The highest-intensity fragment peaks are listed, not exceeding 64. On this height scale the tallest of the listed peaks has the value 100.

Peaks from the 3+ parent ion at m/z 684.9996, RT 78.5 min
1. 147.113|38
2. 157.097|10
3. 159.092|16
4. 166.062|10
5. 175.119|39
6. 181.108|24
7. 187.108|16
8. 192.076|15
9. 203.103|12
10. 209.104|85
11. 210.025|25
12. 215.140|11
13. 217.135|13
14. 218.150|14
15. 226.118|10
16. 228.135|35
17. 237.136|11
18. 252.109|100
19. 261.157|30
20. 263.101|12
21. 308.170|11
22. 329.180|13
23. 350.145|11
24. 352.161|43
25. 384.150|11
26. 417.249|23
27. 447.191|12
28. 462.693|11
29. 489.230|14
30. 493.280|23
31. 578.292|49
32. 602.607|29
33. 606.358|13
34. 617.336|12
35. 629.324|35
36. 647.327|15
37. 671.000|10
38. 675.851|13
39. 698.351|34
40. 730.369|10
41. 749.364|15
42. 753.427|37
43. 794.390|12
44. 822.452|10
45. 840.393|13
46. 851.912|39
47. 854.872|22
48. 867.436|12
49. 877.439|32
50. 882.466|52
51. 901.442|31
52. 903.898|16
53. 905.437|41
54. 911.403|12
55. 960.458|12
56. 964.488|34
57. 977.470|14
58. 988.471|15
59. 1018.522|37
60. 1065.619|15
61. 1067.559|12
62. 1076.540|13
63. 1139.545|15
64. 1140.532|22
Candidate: [+43.0058]-AHVDFVAGHAQFTPDGNVK (prob. 50%)
Neutral mass: 2051.977 Da
Assigned peaks:
1. 147.113|38 [y1]
2. 157.097|10 [?]
3. 159.092|16 [?]
4. 166.062|10 [?]
5. 175.119|39 [?]
6. 181.108|24 [?]
7. 187.108|16 [?]
8. 192.076|15 [?]
9. 203.103|12 [?]
10. 209.104|85 [?]
11. 210.025|25 [?]
12. 215.140|11 [?]
13. 217.135|13 [?]
14. 218.150|14 [?]
15. 226.118|10 [?]
16. 228.135|35 [internal VAG]
17. 237.136|11 [?]
18. 252.109|100 [b2]
19. 261.157|30 [?]
20. 263.101|12 [?]
21. 308.170|11 [?]
22. 329.180|13 [?]
23. 350.145|11 [?]
24. 352.161|43 [internal HVD]
25. 384.150|11 [internal PDGN]
26. 417.249|23 [y4]
27. 447.191|12 [?]
28. 462.693|11 [?]
29. 489.230|14 [b9²⁺]
30. 493.280|23 [?]
31. 578.292|49 [?]
32. 602.607|29 [?]
33. 606.358|13 [?]
34. 617.336|12 [?]
35. 629.324|35 [y6]
36. 647.327|15 [?]
37. 671.000|10 [?]
38. 675.851|13 [?]
39. 698.351|34 [?]
40. 730.369|10 [y7]
41. 749.364|15 [?]
42. 753.427|37 [?]
43. 794.390|12 [y15²⁺]
44. 822.452|10 [?]
45. 840.393|13 [b8]
46. 851.912|39 [y16²⁺]
47. 854.872|22 [?]
48. 867.436|12 [?]
49. 877.439|32 [y8]
50. 882.466|52 [?]
51. 901.442|31 [y17²⁺]
52. 903.898|16 [?]
53. 905.437|41 [?]
54. 911.403|12 [?]
55. 960.458|12 [?]
56. 964.488|34 [?]
57. 977.470|14 [b9]
58. 988.471|15 [y9-NH3]
59. 1018.522|37 [?]
60. 1065.619|15 [?]
61. 1067.559|12 [?]
62. 1076.540|13 [y10]
63. 1139.545|15 [?]
64. 1140.532|22 [?]

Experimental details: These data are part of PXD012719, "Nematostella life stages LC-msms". The sample is from Nematostella vectensis. The peptides come from proteins digested with trypsin. Which instrument and fragmentation? Q Exactive and HCD.